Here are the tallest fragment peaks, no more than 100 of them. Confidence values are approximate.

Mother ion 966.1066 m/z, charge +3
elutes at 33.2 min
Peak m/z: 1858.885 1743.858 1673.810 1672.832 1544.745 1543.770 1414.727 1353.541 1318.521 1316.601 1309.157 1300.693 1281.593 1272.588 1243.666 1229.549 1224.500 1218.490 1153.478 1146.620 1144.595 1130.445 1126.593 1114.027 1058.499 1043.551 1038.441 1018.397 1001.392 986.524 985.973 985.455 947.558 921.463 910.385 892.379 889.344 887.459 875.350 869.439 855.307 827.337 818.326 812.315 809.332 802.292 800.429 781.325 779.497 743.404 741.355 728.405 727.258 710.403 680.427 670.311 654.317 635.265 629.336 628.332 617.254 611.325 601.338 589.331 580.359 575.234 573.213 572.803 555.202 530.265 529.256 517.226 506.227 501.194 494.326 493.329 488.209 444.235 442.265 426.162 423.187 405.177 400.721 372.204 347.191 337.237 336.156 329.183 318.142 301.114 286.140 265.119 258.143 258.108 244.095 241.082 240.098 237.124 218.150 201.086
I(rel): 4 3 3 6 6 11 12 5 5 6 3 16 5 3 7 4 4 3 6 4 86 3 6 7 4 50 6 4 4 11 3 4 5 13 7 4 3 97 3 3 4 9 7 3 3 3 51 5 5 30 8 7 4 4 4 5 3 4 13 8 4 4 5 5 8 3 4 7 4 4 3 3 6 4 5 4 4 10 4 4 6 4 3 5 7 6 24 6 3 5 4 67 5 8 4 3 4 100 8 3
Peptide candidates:
* TYASTEQEQDAEENGVTGVSGPGK[+114.0429]EAK, probability 99%
Elemental formula: C118H186N34O51
Calculated monoisotopic mass: 2895.3006 Da
Precursor mass error: -0.9 ppm
Bond coverage: 21 of 26
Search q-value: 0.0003
Organism: Homo sapiens
Order not shown by the fragments: T1-Y2, T5-Q7, P22-G23, A26-K27
Matched peaks:
internal-AE: 201.09
y2: 218.15
a2: 237.12
internal-EQ-18: 240.10
internal-QD: 244.10
internal-EQ: 258.11
internal-GVT: 258.14
b2: 265.12
internal-ENG: 301.11
b3-18: 318.14
y3-18: 329.18
b3: 336.16
y3: 347.19
y6^2+: 372.20
y7^2+: 400.72
b4-18: 405.18
b4: 423.19
y8^2+: 444.24
internal-QEQD: 501.19
b5-18: 506.23
y11^2+: 572.80
y4: 589.33
y5-18: 628.33
y5-17: 629.34
b6-18: 635.27
y6: 743.40
b7: 781.33
y7: 800.43
y8-18: 869.44
y8: 887.46
b8-18: 892.38
b8: 910.39
y19-17^2+: 985.46
y9: 986.52
b9: 1038.44
y10: 1043.55
y20^2+: 1058.50
y21-17^2+: 1114.03
y11-18: 1126.59
y11: 1144.60
b10: 1153.48
b11: 1224.50
y12: 1243.67
y24-17^2+: 1272.59
y13: 1300.69
y25^2+: 1316.60
b12: 1353.54
y14: 1414.73
y15: 1543.77
y16: 1672.83
y17: 1743.86
y18: 1858.89

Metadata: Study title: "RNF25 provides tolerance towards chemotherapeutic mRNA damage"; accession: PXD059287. Organism of origin: Homo sapiens. SILAC HAP1 lysates (RIPA, 500 mM NaCl, sonication) pooled 1:1:1, acetone precipitated, trypsin digested; diGly antibody or TiO2 enrichment, SCX fractionation, StageTips; nanoLC C18 55 cm, DDA top15 HCD on Orbitrap. Experimental condition: strain: HAP1; material: cells; dose: 5 µM; time: 4 hours; extract: diGly (ubiquitin remnant) peptide enrichment. Digestion protease: trypsin. Run on Q Exactive Plus, fragmented with HCD.